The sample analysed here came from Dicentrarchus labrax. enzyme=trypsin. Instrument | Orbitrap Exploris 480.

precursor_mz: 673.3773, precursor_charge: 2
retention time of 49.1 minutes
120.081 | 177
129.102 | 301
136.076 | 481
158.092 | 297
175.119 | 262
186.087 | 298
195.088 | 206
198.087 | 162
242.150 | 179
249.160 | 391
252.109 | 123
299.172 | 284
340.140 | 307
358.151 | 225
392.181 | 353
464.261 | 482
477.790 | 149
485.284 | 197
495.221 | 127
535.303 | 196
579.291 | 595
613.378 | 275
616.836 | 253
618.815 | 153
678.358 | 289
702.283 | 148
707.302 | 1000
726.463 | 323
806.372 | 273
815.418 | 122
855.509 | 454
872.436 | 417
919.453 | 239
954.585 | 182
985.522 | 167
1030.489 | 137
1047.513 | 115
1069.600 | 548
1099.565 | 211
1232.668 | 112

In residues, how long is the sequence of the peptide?
Residues: 11.

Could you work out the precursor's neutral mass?
By the relation M = (m/z − 1.00728) × 2, M is 1344.740 Da.

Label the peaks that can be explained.
1069.600 = y9, 136.076 = imm. Y, 855.509 = y7, 249.160 = a2, 392.181 = b3, 726.463 = y6, 158.092 = y1-NH3, 613.378 = y5, 175.119 = y1, 616.836 = y10^2, 485.284 = y4, 535.303 = y9^2, 477.790 = y8^2, 1232.668 = y10

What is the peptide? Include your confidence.
IYDVELKVNPR (99%)

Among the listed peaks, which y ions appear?
y1, y4, y5, y6, y7, y8, y9 and y10.

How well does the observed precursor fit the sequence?
Error in ppm: -0.1 (calculated m/z 673.3774).

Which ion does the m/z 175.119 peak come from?
Peak m/z 175.119 -> y1: the last residue (R), charge 1+.